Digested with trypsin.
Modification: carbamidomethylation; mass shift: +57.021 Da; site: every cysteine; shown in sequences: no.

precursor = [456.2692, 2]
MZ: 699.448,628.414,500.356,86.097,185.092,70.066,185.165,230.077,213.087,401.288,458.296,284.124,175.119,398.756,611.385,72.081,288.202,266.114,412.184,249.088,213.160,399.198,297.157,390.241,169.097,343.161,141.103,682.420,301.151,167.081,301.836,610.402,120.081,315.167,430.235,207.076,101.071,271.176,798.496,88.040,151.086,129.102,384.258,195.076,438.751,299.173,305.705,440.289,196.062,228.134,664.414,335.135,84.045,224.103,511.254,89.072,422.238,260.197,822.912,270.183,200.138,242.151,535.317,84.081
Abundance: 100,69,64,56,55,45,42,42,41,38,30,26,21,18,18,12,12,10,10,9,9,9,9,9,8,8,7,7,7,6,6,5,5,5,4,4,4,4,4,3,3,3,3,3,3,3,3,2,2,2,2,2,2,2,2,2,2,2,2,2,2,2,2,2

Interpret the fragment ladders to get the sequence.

Charge 2+ and m/z 456.2692 put the neutral mass of the precursor at 910.524 Da.

y series, reading in from the C-terminus, initial value water plus a proton (19.018):
y1 175.119: +156.101 = R
y2 288.202: +113.083 = L/I
y3 401.288: +113.086 = L/I
y4 500.356: +99.068 = V
y5 628.414: +128.058 = Q
y6 699.448: +71.034 = A
MH+ exceeds the last y ion by 212.08, corresponding to possibly D + P (order not shown)

Stepping through the b ions from the N-terminus, beginning from a proton (1.007):
b2 213.087: +212.080 = possibly D + P (order not shown)
b3 284.124: +71.037 = A
b4 412.184: +128.060 = Q
b5 511.254: +99.070 = V
Mass difference, last b ion to MH+ minus H2O: 382.27 = residues not identified by this step

That gives {212.080}AQVLLR; these steps do not settle the rest. L is written for L/I.

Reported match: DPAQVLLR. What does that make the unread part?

- DP: calculated 212.080, observed 212.080
Peptide mass: 910.524 Da (calculated).

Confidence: 99%
Assigned peaks:
- 70.066: immonium P
- 72.081: immonium V
- 84.045: immonium Q-NH3
- 86.097: immonium L/I
- 88.040: a1
- 101.071: immonium Q
- 141.103: int. PA-CO
- 169.097: int. PA
- 175.119: y1
- 185.092: a2
- 185.165: int. VL-CO
- 195.076: b2-H2O
- 200.138: int. QV-CO
- 213.087: b2
- 213.160: int. VL
- 228.134: int. QV
- 266.114: b3-H2O
- 271.176: y2-NH3
- 284.124: b3
- 288.202: y2
- 297.157: int. PAQ
- 299.173: int. AQV
- 384.258: y3-NH3
- 390.241: y7-NH3^2
- 398.756: y7^2
- 401.288: y3
- 412.184: b4
- 500.356: y4
- 511.254: b5
- 611.385: y5-NH3
- 628.414: y5
- 682.420: y6-NH3
- 699.448: y6